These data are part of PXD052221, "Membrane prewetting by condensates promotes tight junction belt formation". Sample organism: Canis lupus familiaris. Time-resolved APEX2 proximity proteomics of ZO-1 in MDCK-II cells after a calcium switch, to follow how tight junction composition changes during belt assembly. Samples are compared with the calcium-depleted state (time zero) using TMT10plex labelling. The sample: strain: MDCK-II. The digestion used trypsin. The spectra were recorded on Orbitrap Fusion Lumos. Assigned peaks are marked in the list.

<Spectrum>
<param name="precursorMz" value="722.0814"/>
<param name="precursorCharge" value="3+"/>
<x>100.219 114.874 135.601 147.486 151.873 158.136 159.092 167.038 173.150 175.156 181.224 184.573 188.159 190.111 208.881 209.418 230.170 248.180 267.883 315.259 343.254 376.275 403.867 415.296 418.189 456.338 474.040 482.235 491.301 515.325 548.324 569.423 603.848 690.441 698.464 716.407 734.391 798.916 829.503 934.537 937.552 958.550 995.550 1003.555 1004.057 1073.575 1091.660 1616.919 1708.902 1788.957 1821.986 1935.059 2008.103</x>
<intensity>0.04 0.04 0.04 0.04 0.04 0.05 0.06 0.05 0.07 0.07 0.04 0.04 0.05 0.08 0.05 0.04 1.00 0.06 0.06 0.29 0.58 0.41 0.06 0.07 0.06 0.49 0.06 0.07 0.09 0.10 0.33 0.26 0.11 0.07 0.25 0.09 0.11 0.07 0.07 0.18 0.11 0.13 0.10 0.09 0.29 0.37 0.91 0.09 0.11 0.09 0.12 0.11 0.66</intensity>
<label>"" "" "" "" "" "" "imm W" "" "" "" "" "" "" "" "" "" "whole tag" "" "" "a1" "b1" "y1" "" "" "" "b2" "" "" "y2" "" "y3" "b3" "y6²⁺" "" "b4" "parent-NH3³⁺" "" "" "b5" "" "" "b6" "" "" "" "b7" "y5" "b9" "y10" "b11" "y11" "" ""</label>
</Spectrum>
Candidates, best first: {"(tmt)-LLIEMEDWK(tmt)GDK(tmt)": "almost certain, 99%"}
Formula: C90[13C]12H165N18[15N]3O27S
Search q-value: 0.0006
Neutral mass: 2163.222 Da
Cleavage: one end was not made by the enzyme
Order not fixed by the main ion series: W8-K9